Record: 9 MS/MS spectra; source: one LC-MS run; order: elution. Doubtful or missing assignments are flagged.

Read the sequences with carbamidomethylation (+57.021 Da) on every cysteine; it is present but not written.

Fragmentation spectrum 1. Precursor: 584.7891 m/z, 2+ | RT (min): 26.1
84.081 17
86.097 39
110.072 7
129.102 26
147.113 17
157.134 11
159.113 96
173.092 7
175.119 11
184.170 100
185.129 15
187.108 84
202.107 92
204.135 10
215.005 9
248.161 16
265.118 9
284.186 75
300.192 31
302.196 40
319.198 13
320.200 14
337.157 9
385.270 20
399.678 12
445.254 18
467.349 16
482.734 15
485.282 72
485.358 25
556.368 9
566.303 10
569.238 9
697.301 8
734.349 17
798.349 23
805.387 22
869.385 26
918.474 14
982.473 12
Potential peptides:
* SVLATQM[+15.9949]M[+15.9949]AGK, 0.99
Modifications: oxidation on M7 and oxidation on M8; Matched intensity: 45%; Taxon: Ectocarpus siliculosus; Residues the ladder does not order: S1-V2, M7-A9
Fragment assignments: y_1 (147.113), y_2 (204.135), y_5 (569.238), y_6 (697.301), y_7 (798.349), y_7++ (399.678), y_8 (869.385), y_9 (982.473), b_2 (187.108), b_3 (300.192), y_1-H2O (129.102), y_7-CH4SO (734.349), y_8-CH4SO (805.387), y_9-CH4SO (918.474), y_9-H2O++ (482.734), a_2 (159.113), K-NH3 immonium (84.081), L/I immonium (86.097)

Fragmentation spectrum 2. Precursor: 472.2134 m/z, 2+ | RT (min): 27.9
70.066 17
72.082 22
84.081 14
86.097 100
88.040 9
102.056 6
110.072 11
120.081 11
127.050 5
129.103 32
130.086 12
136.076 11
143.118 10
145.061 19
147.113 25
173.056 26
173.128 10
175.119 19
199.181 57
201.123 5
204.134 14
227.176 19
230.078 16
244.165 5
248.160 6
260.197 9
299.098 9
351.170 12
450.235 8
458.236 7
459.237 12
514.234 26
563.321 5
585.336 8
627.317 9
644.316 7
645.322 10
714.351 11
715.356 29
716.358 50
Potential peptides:
* DGGSLYM[+15.9949]GK, 0.99
Modifications: oxidation on M7; Matched intensity: 54%; Taxon: Ectocarpus siliculosus; Residues the ladder does not order: D1-G2
Fragment assignments: y_1 (147.113), y_2 (204.134), y_3 (351.170), y_4 (514.234), y_5 (627.317), y_6 (714.351), b_2 (173.056), b_3 (230.078), y_1-H2O (129.103), y_1-NH3 (130.086), y_4-CH4SO (450.235), y_5-CH4SO (563.321), b_4-H2O (299.098), a_1 (88.040), a_2 (145.061), internal-SL-CO (173.128), internal-SL (201.123), K-NH3 immonium (84.081), L/I immonium (86.097), Y immonium (136.076)

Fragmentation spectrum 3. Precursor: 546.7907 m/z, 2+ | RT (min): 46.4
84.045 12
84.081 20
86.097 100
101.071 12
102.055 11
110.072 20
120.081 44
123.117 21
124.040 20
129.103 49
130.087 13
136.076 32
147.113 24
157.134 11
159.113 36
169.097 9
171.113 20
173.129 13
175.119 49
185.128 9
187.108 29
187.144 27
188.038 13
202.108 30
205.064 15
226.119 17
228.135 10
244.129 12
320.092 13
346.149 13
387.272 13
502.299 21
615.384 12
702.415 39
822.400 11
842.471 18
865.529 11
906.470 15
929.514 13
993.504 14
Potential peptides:
* VSGM[+15.9949]SLDLVR, 0.98
Modifications: oxidation on M4; Matched intensity: 46%; Residues the ladder does not order: L8-V9
Fragment assignments: y_1 (175.119), y_3 (387.272), y_4 (502.299), y_5 (615.384), y_6 (702.415), y_8 (906.470), y_9 (993.504), b_2 (187.108), b_3 (244.129), y_8-CH4SO (842.471), b_2-H2O (169.097), b_3-H2O (226.119), a_2 (159.113), internal-GM[+15.9949] (205.064), L/I immonium (86.097)

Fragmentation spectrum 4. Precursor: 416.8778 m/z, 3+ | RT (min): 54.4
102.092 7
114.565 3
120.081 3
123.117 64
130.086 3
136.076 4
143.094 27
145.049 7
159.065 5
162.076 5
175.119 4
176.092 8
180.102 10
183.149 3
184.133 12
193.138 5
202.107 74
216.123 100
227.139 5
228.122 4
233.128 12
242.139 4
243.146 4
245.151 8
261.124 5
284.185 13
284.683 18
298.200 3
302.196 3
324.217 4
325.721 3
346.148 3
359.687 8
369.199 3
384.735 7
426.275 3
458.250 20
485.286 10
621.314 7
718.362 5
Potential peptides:
* LM[+15.9949]PFFLDHGR, 0.90
Modifications: oxidation on M2; Matched intensity: 5%; Taxon: Ectocarpus siliculosus; Residues the ladder does not order: L1-M2, P3-D7, H8-G9
Fragment assignments: y_1 (175.119), y_3 (369.199), b_2 (261.124), a_2 (233.128), F immonium (120.081)

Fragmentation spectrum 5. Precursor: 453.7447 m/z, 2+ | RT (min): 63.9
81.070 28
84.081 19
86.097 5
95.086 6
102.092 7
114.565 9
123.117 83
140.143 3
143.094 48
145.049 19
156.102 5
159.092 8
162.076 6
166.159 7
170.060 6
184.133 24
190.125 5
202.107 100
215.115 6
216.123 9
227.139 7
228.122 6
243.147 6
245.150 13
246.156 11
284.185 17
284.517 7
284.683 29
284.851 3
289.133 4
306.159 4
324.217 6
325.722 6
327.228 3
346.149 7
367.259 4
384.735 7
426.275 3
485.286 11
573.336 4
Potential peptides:
* WFIVDAR, 0.90
Modifications: none; Matched intensity: 6%; Taxon: Ectocarpus siliculosus; Residues the ladder does not order: W1-F2, I3-D5, A6-R7
Fragment assignments: y_2 (246.156), y_5 (573.336), a_2 (306.159), L/I immonium (86.097), W immonium (159.092)

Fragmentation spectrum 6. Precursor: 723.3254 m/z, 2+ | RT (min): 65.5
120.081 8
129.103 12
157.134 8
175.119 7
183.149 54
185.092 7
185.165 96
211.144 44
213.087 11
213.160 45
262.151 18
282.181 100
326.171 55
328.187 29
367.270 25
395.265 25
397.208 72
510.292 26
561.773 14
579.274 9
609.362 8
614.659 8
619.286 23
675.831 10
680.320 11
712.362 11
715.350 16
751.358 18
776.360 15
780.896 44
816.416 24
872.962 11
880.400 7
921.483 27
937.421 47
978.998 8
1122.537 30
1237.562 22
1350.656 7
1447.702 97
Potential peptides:
* FFM[+15.9949]DIPDEM[+15.9949]LR, 0.60
* anything else, 0.40
Fragment assignments: y_1 (175.119), y_6 (776.360), y_6-CH4SO (712.362), F immonium (120.081)
Likely interfering peptide: VLDPLAIPIDGKGEATSTESR (3+, m/z 723.72): b_2 (213.160), y_2 (262.151), b_3 (328.187), y_5 (579.274), b_6 (609.362), y_6 (680.320), y_7 (751.358), y_8 (880.400), y_9 (937.421), y_11 (1122.537), y_12 (1237.562), y_13 (1350.656), y_14 (1447.702)

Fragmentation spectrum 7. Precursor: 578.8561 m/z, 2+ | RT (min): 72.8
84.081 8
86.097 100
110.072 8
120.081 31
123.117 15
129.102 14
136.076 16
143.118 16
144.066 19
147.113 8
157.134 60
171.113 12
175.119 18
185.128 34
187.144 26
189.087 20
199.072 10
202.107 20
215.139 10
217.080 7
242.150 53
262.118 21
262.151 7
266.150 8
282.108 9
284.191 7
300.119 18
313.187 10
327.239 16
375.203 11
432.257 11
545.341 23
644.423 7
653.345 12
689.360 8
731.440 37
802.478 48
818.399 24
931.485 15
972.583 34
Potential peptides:
* ALGLASVLAVSR, 0.99
Modifications: none; Matched intensity: 54%; Taxon: Ectocarpus siliculosus; Residues the ladder does not order: A1-L2, S6-V7, A9-V10
Fragment assignments: y_1 (175.119), y_2 (262.151), y_4 (432.257), y_5 (545.341), y_7 (731.440), y_8 (802.478), y_10 (972.583), b_2 (185.128), b_3 (242.150), a_2 (157.134), internal-LG-CO (143.118), internal-LG (171.113), L/I immonium (86.097)

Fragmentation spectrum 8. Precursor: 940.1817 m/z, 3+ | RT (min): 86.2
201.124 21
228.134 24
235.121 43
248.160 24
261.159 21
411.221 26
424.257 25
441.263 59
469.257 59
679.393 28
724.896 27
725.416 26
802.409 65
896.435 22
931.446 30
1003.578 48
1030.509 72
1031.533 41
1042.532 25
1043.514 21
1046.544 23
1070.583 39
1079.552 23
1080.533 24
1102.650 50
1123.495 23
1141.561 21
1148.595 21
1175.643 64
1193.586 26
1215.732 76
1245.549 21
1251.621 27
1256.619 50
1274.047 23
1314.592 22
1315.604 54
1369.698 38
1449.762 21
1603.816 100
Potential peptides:
* IFAHPLPLNVIPHIDVFQENLYTK, 0.90
Modifications: none; Matched intensity: 61%; Taxon: Ectocarpus siliculosus; Residues the ladder does not order: I1-F2, A3-H4, P5-L6, P7-N9, P12-H13, D15-V16, F17-L21, T23-K24
Fragment assignments: y_2 (248.160), y_3 (411.221), y_8 (1042.532), y_10 (1256.619), y_11 (1369.698), y_13 (1603.816), y_13++ (802.409), y_18++ (1070.583), y_20++ (1175.643), b_2 (261.159), b_4 (469.257), b_6 (679.393), b_9 (1003.578), b_10 (1102.650), b_11 (1215.732), b_13++ (725.416), a_4 (441.263), internal-LN (228.134), internal-HP (235.121), internal-PLNV (424.257)

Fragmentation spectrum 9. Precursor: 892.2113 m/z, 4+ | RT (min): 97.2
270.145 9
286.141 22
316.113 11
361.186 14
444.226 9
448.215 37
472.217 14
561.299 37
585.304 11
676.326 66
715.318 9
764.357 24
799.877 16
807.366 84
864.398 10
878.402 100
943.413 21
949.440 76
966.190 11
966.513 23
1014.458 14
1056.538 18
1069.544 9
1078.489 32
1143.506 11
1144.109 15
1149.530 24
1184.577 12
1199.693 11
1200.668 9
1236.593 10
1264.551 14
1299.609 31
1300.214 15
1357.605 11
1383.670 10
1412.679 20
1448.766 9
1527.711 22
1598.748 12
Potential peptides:
* DVADPATPSNPTLPLKNPLQLFSFGSFHGGVWR, 0.60
* anything else, 0.40
Fragment assignments: y_11 (1236.593), y_12 (1383.670), y_20++ (1144.109), y_21++ (1200.668), y_26++ (1448.766), y_26+++ (966.190), b_3 (286.141)

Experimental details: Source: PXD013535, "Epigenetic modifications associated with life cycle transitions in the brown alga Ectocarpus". Sample: Ectocarpus siliculosus. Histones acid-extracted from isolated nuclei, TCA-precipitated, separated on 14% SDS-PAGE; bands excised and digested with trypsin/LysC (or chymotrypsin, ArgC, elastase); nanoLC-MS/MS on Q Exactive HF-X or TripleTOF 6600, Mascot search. Experimental condition: strain: Ec32; material: histones from isolated nuclei; extract: acid-extracted histones, SDS-PAGE gel band, protease digest. The protease here was trypsin. The measurements used Q Exactive HF-X as the mass spectrometer and HCD for fragmentation.